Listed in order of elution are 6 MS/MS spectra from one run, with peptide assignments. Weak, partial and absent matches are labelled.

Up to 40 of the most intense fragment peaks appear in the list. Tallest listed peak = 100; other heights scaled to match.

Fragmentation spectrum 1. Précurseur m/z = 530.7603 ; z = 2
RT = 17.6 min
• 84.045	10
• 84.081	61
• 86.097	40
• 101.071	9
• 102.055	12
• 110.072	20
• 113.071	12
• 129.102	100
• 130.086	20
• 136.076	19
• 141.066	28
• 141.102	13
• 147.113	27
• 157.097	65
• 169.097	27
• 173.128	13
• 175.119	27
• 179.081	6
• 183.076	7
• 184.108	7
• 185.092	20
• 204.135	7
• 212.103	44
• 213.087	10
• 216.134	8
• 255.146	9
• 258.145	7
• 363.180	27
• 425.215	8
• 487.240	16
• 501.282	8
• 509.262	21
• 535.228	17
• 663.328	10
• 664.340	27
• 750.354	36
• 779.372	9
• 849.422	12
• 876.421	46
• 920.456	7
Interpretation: (carb)-PAVSKGDGMR
Estimated confidence: 0.90
Modifications: carbamylation on the N-terminus | Precursor mass error: -6.7 ppm | Precursor neutral mass: 1059.506 Da | Order taken from the database: G6-D7, G8-M9
Fragment ions: imm. K-NH3 at 84.081 | a1 at 113.071 | b1 at 141.066 | y1 at 175.119 | a2 at 184.108 | b2 at 212.103 | internal AVS at 258.145 | y3 at 363.180 | y8++ at 425.215 | y5 at 535.228 | y6 at 663.328 | y7 at 750.354 | y8 at 849.422 | y9 at 920.456

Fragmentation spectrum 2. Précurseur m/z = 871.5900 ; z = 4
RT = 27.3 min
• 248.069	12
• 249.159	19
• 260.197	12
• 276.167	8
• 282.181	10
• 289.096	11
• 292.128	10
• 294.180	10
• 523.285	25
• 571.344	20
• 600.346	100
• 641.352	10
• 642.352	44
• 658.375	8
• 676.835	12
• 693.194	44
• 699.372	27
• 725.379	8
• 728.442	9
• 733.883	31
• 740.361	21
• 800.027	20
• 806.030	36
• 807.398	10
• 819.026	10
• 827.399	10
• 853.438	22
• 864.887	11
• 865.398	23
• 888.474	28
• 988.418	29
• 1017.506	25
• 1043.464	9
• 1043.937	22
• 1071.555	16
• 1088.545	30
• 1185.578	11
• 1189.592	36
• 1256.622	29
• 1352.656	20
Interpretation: C(cam)QC(cam)DELC(cam)SYYQ(deam)SC(cam)C(cam)TDYTAEC(cam)KPQVTR
Estimated confidence: 0.75
Runners-up: C(cam)QC(cam)DELC(cam)SYYQSC(cam)C(cam)TDYTAEC(cam)KPQVTR isolated at M+1 - 0.15
Deamidation and a 13C precursor both add about 1 Da.
From protein: Vitronectin (VTN, P04004) | Precursor neutral mass: 3482.331 Da
Fragment ions (first sequence): internal C(cam)S at 248.069 | y2 at 276.167 | b2 at 289.096 | y5 at 600.346 | y11++ at 676.835 | b5 at 693.194 | y6 at 728.442 | y14++ at 864.887 | y7 at 888.474 | y16++ at 988.418 | y8 at 1017.506 | y17-H2O++ at 1043.937 | y9 at 1088.545 | y10 at 1189.592 | y11 at 1352.656

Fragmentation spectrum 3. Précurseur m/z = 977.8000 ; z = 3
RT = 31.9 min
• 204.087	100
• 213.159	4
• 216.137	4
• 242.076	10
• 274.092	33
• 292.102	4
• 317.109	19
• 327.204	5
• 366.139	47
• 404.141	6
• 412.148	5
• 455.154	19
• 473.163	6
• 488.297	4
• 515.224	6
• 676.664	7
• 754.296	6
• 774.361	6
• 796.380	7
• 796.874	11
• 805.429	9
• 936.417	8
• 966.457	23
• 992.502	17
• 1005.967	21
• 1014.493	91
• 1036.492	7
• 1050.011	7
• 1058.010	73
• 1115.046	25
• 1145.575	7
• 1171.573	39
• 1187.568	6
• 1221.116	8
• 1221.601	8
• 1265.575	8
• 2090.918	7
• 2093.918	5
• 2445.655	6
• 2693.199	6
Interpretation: (carb)-SEGSSVNLSPPLEQC(cam)VPDRGQQYQGR
Estimated confidence: 0.90
Modifications: carbamylation on the N-terminus and carbamidomethylation on C15 | Precursor mass error: +7.0 ppm | From protein: Prothrombin (F2, P00734) | Precursor neutral mass: 2930.378 Da | Order taken from the database: S1-G3, N7-L8, P10-E13, Q14-D18, R19-R26
Fragment ions: b2-H2O at 242.076 | b3 at 317.109 | internal VNL at 327.204 | b4 at 404.141 | b5-H2O at 473.163 | y13++ at 796.380 | y8 at 992.502 | y17-NH3++ at 1005.967 | y17++ at 1014.493 | y18++ at 1058.010 | y20++ at 1171.573 | y10-NH3 at 1187.568 | y21++ at 1221.116

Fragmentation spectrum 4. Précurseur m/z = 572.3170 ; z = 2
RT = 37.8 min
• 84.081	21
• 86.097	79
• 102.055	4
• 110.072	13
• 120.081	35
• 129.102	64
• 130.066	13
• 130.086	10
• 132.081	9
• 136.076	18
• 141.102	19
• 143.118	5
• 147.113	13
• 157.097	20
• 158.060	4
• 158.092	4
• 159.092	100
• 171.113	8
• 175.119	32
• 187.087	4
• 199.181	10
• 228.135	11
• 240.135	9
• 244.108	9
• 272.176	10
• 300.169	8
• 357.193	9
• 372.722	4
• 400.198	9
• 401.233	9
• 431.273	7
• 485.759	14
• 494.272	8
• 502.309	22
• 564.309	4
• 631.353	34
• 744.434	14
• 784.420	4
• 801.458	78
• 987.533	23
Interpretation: (carb)-LWGLEAQKR
Estimated confidence: 0.99
Modifications: carbamylation on the N-terminus | Precursor mass error: -0.2 ppm | From protein: SUMO-activating enzyme subunit 1 (SAE1, Q9UBE0) | Precursor neutral mass: 1142.619 Da | Order taken from the database: Q7-K8
Fragment ions: imm. K-NH3 at 84.081 | imm. L/I at 86.097 | imm. E at 102.055 | a1 at 129.102 | internal GL-CO at 143.118 | b1 at 157.097 | y1-NH3 at 158.092 | imm. W at 159.092 | internal GL at 171.113 | y1 at 175.119 | internal WG at 244.108 | internal WGL at 357.193 | y6++ at 372.722 | b3 at 400.198 | y7++ at 401.233 | y3 at 431.273 | y8-NH3++ at 485.759 | y8++ at 494.272 | y4 at 502.309 | y5 at 631.353 | y6 at 744.434 | y7 at 801.458 | y8 at 987.533

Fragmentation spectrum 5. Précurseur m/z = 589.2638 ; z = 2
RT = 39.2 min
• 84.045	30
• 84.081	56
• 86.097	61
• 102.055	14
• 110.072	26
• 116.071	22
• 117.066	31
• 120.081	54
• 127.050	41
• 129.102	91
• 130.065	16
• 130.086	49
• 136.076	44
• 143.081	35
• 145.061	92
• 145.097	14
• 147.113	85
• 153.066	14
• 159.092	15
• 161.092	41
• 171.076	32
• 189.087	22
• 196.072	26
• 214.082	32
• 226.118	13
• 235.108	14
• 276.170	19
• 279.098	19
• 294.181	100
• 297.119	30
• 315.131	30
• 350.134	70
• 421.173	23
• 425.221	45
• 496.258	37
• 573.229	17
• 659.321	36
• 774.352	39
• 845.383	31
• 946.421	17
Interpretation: (carb)-TSTADYAMFK
Estimated confidence: 0.99
Modifications: carbamylation on the N-terminus | Precursor mass error: +0.8 ppm | From protein: Fibrinogen gamma chain (FGG, P02679) | Precursor neutral mass: 1176.513 Da | Order taken from the database: S2-T3
Fragment ions: imm. K-NH3 at 84.081 | a1 at 117.066 | imm. F at 120.081 | y1-H2O at 129.102 | y1-NH3 at 130.086 | imm. Y at 136.076 | b1 at 145.061 | y1 at 147.113 | internal ST-CO at 161.092 | internal ST-H2O at 171.076 | internal ST at 189.087 | b2-H2O at 214.082 | internal YA at 235.108 | y2-H2O at 276.170 | internal DY at 279.098 | y2 at 294.181 | b3-H2O at 315.131 | internal ADY at 350.134 | internal ADYA at 421.173 | y3 at 425.221 | y4 at 496.258 | y5 at 659.321 | y6 at 774.352 | y7 at 845.383

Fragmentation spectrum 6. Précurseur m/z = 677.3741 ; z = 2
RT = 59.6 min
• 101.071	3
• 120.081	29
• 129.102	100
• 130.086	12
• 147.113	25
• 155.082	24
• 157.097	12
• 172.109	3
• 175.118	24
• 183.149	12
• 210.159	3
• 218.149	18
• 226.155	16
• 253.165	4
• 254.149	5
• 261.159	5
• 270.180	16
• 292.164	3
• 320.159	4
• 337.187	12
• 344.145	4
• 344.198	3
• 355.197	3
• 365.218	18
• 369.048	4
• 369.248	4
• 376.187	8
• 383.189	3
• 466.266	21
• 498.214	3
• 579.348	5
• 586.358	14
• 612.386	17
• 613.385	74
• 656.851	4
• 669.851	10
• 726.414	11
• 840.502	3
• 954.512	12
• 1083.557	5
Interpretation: (carb)-KVEDLFLTFAK
Estimated confidence: 0.99
Modifications: carbamylation on the N-terminus | Precursor mass error: -0.3 ppm | From protein: Spectrin alpha chain, non-erythrocytic 1 (SPTAN1, Q13813) | Precursor neutral mass: 1352.734 Da | Order taken from the database: E3-L5
Fragment ions: imm. F at 120.081 | y1-H2O at 129.102 | y1-NH3 at 130.086 | y1 at 147.113 | b1 at 172.109 | y2 at 218.149 | b2-H2O at 253.165 | b2-NH3 at 254.149 | internal TFA at 320.159 | internal VED at 344.145 | y6-NH3++ at 355.197 | y3 at 365.218 | internal DLF at 376.187 | b3-NH3 at 383.189 | y4 at 466.266 | b4-NH3 at 498.214 | y5 at 579.348 | y6 at 726.414 | y9 at 1083.557

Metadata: Source organism: Homo sapiens. Recorded for this sample: material: lung tissue; clinical group: adjacent non-tumor lung; method: label-free LC-MS/MS, Q Exactive, basic reversed-phase fractionation; fraction: bRPLC fraction 11. Proteolysis: trypsin. The method of fragmentation was HCD.